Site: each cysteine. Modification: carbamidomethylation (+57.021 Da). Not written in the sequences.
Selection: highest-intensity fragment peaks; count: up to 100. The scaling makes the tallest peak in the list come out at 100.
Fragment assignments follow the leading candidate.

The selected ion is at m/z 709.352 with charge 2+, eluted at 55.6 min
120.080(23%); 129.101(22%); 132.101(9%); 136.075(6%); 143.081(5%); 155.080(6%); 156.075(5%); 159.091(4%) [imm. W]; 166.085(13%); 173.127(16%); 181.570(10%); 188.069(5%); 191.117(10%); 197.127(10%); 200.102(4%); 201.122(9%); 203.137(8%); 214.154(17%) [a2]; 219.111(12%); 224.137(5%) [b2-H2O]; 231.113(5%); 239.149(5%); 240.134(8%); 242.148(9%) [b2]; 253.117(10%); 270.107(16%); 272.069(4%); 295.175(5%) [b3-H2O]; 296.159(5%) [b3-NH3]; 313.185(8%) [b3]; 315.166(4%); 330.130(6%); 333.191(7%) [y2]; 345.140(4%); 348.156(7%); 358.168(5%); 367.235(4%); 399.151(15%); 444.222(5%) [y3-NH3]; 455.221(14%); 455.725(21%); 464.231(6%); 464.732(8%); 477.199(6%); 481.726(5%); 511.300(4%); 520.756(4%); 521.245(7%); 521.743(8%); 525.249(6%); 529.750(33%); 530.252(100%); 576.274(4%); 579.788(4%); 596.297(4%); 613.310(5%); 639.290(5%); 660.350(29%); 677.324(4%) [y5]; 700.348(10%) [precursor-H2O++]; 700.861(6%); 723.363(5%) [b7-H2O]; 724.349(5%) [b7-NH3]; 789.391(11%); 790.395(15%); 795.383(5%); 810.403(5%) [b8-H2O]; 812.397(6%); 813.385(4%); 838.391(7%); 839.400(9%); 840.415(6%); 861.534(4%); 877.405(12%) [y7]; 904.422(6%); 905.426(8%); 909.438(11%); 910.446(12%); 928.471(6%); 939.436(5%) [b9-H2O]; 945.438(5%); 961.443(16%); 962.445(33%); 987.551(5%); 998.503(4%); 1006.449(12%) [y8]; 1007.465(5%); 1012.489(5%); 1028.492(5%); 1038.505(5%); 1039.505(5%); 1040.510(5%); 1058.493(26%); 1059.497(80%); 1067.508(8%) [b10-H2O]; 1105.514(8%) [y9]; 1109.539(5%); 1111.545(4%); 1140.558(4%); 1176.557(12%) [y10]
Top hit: QLAVEAESEQKW
Chance of being right: 90%
Chemical formula: C62H96N16O22
Calculated monoisotopic mass: 1416.6885 Da
Share of listed intensity explained: 15%
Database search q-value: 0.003
From protein: Coatomer subunit beta' (COPB2, P35606)
Precursor neutral mass: 1416.689 Da
Residues whose order the peaks leave open: Q1-L2, A6-E7, S8-Q10, K11-W12

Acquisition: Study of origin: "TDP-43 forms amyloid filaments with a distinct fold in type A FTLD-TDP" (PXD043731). The sample under study is from Homo sapiens. The digesting enzyme was chymotrypsin. Instrument: Orbitrap Eclipse; fragmentation: HCD.